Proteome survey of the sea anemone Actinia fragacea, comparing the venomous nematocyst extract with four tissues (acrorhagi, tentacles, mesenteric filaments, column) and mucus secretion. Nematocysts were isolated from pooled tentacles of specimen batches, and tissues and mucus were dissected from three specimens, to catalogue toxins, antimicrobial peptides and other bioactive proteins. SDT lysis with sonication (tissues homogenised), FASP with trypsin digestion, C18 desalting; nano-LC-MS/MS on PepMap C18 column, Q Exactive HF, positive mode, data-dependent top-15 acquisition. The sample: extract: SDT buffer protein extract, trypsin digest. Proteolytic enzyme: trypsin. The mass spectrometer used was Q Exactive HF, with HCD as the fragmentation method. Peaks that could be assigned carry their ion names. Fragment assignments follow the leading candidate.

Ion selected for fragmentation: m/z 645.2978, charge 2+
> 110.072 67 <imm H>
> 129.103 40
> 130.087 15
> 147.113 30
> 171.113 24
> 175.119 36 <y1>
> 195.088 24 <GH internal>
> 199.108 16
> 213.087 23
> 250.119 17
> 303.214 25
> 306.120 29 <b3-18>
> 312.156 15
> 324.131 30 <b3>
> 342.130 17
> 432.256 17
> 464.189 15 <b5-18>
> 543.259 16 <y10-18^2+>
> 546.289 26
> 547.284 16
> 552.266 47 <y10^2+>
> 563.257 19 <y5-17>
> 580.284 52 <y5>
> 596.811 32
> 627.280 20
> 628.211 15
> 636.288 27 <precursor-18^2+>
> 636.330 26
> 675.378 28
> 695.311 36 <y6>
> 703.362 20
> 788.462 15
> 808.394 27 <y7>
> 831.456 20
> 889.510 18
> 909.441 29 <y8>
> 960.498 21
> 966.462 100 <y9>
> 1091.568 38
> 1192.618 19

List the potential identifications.
EGHGTIDSGNFR
Confidence: high
Runners-up: none

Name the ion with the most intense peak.
m/z 966.462 is due to y9, that is, the last 9 residues (GTIDSGNFR), charge 1+.

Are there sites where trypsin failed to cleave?
Missed cleavages: none.

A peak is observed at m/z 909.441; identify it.
The ion y8 gives the peak at m/z 909.441; it corresponds to the last 8 residues (TIDSGNFR), charge 1+.